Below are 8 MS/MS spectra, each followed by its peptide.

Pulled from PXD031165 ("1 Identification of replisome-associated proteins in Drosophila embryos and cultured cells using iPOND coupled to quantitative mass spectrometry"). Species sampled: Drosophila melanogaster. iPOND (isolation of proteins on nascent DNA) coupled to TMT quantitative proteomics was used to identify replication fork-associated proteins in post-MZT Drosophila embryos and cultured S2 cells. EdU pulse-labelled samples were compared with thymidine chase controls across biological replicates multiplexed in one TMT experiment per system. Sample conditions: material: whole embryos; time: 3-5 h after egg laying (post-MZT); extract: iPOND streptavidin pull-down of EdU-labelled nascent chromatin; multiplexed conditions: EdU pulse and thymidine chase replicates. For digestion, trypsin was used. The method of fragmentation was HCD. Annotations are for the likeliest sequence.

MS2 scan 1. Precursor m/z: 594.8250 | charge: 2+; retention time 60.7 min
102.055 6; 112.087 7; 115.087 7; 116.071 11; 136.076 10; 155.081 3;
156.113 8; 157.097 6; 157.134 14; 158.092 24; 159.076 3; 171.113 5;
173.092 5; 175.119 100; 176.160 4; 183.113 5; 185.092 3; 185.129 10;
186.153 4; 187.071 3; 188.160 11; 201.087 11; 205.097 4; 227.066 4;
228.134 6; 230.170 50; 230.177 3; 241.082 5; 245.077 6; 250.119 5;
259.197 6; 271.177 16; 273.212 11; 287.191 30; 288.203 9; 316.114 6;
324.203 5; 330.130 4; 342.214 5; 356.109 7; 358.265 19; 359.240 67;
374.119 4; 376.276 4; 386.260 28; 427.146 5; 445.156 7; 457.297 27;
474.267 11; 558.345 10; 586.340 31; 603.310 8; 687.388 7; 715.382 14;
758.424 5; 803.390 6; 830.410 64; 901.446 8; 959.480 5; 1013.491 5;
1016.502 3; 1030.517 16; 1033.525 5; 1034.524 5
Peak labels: 102.06: immonium E, 112.09: immonium R-NH3, 157.13: int AL-CO, 158.09: y1-NH3, 159.08: int DA-CO, 171.11: int VA, 173.09: int AE-CO, 175.12: y1, 185.13: int AL, 187.07: int DA, 201.09: int AE, 227.07: int ED-H2O, 230.17: cleaved tag, 245.08: int ED, 259.20: a1, 271.18: y2-NH3, 287.19: b1, 288.20: y2, 316.11: int EDA, 330.13: int AEE, 342.21: y3-NH3, 356.11: int EED-H2O, 358.27: a2, 359.24: y3, 374.12: int EED, 386.26: b2, 445.16: int AEED, 457.30: b3, 474.27: y4, 558.35: a4, 586.34: b4, 603.31: y5, 687.39: a5, 715.38: b5, 803.39: y7, 830.41: b6, 901.45: b7
Assignment: (+229.16)-GVAEEDALR - 0.99

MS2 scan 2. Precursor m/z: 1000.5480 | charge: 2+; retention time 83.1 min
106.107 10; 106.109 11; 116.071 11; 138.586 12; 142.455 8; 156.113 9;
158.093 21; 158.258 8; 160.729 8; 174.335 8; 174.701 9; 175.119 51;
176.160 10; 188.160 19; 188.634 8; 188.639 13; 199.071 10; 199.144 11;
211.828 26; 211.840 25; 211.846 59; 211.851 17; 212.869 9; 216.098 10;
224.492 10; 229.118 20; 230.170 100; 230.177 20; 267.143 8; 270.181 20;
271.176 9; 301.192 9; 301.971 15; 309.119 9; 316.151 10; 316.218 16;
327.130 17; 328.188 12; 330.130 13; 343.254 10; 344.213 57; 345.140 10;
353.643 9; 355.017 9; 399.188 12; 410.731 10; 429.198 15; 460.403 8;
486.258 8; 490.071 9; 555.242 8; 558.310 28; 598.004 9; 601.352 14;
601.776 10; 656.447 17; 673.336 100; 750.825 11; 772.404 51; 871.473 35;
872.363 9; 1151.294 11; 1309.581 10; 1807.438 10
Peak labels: 158.09: y1-NH3, 175.12: y1, 230.17: cleaved tag, 270.18: int VVA, 271.18: y2-NH3, 316.15: int SEV, 316.22: a1, 327.13: int EQS-H2O, 328.19: int VVE, 330.13: int VDD, 344.21: b1, 345.14: int EQS, 429.20: int VDDV, 558.31: b3, 656.45: y6, 673.34: b4, 772.40: b5, 871.47: b6
Assignment: (+229.16)-NVDDVVEQSEVVAVLR - 0.90

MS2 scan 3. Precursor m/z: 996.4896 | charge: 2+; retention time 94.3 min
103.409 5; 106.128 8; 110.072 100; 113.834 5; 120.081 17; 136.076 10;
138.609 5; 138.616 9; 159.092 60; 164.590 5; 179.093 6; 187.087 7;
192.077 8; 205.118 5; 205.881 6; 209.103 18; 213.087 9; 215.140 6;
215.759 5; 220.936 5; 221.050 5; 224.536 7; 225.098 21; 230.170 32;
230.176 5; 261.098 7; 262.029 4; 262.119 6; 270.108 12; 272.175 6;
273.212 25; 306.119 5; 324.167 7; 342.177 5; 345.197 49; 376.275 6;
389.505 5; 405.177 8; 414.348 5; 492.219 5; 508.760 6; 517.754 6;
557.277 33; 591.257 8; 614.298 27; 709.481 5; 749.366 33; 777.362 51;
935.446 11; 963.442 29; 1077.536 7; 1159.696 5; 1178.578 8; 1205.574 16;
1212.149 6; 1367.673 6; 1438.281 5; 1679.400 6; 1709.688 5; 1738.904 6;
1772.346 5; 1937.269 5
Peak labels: 110.07: immonium H, 120.08: immonium F, 136.08: immonium Y, 159.09: immonium W, 205.12: y2, 209.10: int AH, 213.09: int PD, 225.10: int HS, 230.17: cleaved tag, 262.12: int FN, 270.11: int PDG, 324.17: y3-H2O, 342.18: y3, 345.20: b1, 557.28: b3, 614.30: b4, 749.37: a5, 777.36: b5, 935.45: a6, 963.44: b6, 1205.57: b8
Assignment: (+229.16)-DPDGYWIEIFNAHSV - 0.99

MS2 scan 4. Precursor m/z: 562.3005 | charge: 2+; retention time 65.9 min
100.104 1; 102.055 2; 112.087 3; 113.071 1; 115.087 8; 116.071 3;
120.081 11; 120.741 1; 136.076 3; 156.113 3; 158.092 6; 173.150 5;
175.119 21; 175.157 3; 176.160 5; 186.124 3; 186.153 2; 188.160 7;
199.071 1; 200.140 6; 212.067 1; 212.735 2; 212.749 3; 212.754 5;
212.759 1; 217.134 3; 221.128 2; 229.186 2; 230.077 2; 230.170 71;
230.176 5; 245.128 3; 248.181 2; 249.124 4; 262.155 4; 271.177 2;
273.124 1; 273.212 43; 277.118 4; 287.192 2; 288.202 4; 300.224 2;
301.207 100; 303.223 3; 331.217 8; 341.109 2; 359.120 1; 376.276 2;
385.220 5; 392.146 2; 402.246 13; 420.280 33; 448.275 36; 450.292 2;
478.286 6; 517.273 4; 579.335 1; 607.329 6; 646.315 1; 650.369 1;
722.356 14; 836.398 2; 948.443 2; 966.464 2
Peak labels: 102.06: immonium E, 112.09: immonium R-NH3, 120.08: immonium F, 158.09: y1-NH3, 175.12: y1, 230.17: cleaved tag, 271.18: y2-NH3, 288.20: y2, 303.22: a1, 331.22: b1, 341.11: int EDN-H2O, 359.12: int EDN, 385.22: y3-NH3, 392.15: int FED, 402.25: y3, 450.29: a2, 478.29: b2, 517.27: y4, 579.34: a3, 607.33: b3, 646.32: y5, 722.36: b4, 836.40: b5
Assignment: (+229.16)-TFEDNLR - 0.99

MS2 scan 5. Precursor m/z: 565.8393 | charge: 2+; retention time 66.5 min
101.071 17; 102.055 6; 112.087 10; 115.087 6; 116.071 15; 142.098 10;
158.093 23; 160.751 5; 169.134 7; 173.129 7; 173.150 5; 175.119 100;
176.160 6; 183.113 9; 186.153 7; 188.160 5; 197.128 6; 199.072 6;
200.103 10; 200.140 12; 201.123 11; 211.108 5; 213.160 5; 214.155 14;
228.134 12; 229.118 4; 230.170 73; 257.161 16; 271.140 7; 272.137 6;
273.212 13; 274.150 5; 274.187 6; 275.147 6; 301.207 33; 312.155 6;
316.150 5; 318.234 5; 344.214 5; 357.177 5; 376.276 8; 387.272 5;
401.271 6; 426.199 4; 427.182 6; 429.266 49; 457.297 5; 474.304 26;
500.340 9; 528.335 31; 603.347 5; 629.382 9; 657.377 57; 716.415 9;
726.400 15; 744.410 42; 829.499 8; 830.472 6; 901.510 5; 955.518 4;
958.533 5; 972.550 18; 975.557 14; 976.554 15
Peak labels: 101.07: immonium Q, 102.06: immonium E, 112.09: immonium R-NH3, 158.09: y1-NH3, 173.13: int SL-CO, 175.12: y1, 183.11: int SL-H2O, 200.14: int QV-CO, 201.12: int SL, 211.11: int VE-H2O, 213.16: int LV, 228.13: int QV, 229.12: int VE, 230.17: cleaved tag, 257.16: y2-NH3, 273.21: a1, 274.19: y2, 301.21: b1, 316.15: int VES, 357.18: int QVE, 387.27: y3, 401.27: a2, 429.27: b2, 474.30: y4, 500.34: a3, 528.34: b3, 603.35: y5, 629.38: a4, 657.38: b4, 716.42: a5, 726.40: b5-H2O, 744.41: b5, 830.47: y7
Assignment: (+229.16)-AQVESLVR - 0.99

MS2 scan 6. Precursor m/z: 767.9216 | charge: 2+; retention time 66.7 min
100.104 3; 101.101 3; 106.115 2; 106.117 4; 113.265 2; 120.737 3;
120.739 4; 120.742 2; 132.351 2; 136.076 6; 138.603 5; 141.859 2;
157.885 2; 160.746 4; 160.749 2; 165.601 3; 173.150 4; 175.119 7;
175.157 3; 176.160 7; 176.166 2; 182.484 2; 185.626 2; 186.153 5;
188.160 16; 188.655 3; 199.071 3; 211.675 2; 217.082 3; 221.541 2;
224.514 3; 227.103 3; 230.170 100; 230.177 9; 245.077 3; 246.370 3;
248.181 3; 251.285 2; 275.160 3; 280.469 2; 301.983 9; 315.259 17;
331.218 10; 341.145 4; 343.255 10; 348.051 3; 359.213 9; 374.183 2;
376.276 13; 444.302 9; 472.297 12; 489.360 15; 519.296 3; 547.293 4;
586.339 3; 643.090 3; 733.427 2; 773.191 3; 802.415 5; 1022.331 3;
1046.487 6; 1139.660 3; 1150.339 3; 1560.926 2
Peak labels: 230.17: cleaved tag, 315.26: a1, 343.26: b1, 376.28: y1, 444.30: a2, 472.30: b2, 489.36: y2, 586.34: b4, 733.43: y4, 802.42: b6, 1046.49: b8
Assignment: (+229.16)-LEGGTDEDLK(+229.16) - 0.99

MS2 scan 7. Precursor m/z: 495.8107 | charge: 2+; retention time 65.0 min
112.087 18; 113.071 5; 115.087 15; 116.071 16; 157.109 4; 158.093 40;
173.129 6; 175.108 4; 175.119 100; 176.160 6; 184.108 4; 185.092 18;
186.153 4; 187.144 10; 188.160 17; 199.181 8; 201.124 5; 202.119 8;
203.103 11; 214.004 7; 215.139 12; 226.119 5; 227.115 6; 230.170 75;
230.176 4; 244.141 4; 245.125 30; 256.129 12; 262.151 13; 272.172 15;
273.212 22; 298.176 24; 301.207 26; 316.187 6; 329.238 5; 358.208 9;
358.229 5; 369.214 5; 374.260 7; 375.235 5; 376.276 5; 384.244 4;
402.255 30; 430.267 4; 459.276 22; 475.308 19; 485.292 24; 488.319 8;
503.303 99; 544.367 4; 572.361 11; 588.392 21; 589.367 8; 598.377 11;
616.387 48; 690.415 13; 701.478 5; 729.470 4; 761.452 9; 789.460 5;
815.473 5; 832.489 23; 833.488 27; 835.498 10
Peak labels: 112.09: immonium R-NH3, 157.11: y1-H2O, 158.09: y1-NH3, 173.13: int LS-CO, 175.11: int TT-CO, 175.12: y1, 185.09: int TT-H2O, 187.14: int TL-CO, 201.12: int LS, 203.10: int TT, 215.14: int TL, 230.17: cleaved tag, 244.14: y2-H2O, 245.13: y2-NH3, 262.15: y2, 273.21: a1, 298.18: int TTL-H2O, 301.21: b1, 316.19: int TTL, 358.21: y3-NH3, 374.26: a2, 375.24: y3, 384.24: b2-H2O, 402.26: b2, 475.31: a3, 485.29: b3-H2O, 488.32: y4, 503.30: b3, 588.39: a4, 589.37: y5, 598.38: b4-H2O, 616.39: b4, 690.42: y6, 701.48: a5, 729.47: b5
Assignment: (+229.16)-ATTLLSR - 0.99

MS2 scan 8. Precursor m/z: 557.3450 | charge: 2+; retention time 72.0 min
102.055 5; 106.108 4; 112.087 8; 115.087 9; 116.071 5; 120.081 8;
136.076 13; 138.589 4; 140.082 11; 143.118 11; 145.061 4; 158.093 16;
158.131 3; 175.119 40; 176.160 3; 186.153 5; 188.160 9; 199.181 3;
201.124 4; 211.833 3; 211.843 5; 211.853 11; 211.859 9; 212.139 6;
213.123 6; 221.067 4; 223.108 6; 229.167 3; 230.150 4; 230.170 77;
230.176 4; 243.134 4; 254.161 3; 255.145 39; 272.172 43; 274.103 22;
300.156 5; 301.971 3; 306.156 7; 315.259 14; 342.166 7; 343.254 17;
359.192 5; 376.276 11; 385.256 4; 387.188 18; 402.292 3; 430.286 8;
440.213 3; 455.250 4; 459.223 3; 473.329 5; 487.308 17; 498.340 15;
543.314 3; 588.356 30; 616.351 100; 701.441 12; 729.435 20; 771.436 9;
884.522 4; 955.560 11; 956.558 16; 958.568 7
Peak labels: 102.06: immonium E, 112.09: immonium R-NH3, 145.06: int SG, 158.09: y1-NH3, 175.12: y1, 230.17: cleaved tag, 243.13: int EI, 254.16: y2-H2O, 255.15: y2-NH3, 272.17: y2, 274.10: int SGE, 300.16: int GEI, 315.26: a1, 343.25: b1, 385.26: y3, 387.19: int SGEI, 402.29: a2, 430.29: b2, 487.31: b3, 498.34: y4, 588.36: a4, 616.35: b4, 701.44: a5, 729.44: b5, 771.44: y7
Assignment: (+229.16)-LSGEIIPR - 0.99